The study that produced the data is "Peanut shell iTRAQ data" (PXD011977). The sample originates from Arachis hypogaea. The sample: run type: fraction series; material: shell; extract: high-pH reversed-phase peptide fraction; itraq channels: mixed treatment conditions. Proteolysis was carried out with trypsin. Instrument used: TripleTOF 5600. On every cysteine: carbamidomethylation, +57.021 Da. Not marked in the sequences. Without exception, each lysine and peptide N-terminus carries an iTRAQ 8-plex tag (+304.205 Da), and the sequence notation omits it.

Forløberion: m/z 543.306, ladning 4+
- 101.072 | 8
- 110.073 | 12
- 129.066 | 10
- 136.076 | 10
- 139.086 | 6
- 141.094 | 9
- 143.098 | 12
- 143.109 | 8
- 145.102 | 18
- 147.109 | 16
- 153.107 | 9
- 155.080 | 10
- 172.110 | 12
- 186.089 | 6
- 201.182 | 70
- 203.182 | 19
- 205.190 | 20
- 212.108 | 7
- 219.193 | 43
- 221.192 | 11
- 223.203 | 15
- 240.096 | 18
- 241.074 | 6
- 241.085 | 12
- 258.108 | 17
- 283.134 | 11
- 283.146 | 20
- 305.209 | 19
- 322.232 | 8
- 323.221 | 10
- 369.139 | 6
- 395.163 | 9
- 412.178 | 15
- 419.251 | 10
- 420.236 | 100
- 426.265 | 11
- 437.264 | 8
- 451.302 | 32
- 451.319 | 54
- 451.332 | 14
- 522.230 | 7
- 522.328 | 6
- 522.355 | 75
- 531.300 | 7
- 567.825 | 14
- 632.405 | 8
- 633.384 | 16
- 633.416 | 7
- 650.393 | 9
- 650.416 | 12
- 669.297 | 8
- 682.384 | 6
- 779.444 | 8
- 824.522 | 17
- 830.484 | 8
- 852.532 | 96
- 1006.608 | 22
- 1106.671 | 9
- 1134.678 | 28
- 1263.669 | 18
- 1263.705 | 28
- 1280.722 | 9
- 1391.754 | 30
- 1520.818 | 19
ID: DKPGQEQEQAK 0.99
Intensity explained: 49%
Bond coverage: 9 of 10
Peak assignments:
ion	m/z
int. PG	155.080
int. QE-H2O	240.096
int. QE	258.108
intact tag	305.209
int. PGQE	412.178
b1	420.236
y1	451.319
y2	522.355
y3-NH3	633.384
y3	650.416
y4	779.444
b2	852.532
b4	1006.608
a5	1106.671
b5	1134.678
b6	1263.705
b7	1391.754
b8	1520.818